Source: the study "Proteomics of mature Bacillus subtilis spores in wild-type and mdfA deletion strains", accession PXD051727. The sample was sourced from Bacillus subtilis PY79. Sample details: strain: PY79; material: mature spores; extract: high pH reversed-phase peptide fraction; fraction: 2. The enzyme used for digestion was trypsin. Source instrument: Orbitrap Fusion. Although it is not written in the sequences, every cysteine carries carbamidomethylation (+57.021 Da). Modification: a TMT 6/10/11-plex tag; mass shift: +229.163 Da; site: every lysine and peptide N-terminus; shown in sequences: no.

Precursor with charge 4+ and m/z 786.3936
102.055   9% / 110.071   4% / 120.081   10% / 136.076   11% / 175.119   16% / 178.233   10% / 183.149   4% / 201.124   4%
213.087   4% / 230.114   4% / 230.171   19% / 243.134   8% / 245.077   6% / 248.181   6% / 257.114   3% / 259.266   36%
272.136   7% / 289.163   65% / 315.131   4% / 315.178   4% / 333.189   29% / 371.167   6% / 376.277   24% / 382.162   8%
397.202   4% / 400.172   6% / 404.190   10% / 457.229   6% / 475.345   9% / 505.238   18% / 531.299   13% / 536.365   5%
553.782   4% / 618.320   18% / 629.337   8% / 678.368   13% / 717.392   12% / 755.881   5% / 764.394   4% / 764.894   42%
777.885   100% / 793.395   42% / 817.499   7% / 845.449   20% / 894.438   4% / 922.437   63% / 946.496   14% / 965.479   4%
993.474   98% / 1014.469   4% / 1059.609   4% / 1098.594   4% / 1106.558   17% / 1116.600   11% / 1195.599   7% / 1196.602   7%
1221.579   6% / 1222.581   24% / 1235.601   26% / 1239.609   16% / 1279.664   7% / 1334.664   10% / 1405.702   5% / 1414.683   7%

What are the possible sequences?
VSDFDEALEVANNTEYGLTGAVITN(deam)NR
Confidence: confident, 99%

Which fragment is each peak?
993.474,b7
289.163,y2
922.437,b6
793.395,b5
1235.601,b9
845.449,y8
230.171,intact tag
618.320,y5
505.238,y4
1106.558,b8
175.119,y1
946.496,y9
678.368,b4
531.299,b3
717.392,y6
136.076,immonium Y
1116.600,y11
404.190,y3
1334.664,b10
120.081,immonium F
102.055,immonium E
243.134,LE internal
272.136,y2-NH3
1279.664,y12
245.077,DE internal
1405.702,b11
1098.594,y11-H2O
230.114,TGA internal
965.479,a7
894.438,a6

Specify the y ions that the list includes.
y1, y2, y3, y4, y5, y6, y8, y9, y11 and y12.

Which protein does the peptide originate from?
1-pyrroline-5-carboxylate dehydrogenase 2 (putC, P94391), residues 427 to 453.

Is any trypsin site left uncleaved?
No missed sites.

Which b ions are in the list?
b3, b4, b5, b6, b7, b8, b9, b10 and b11.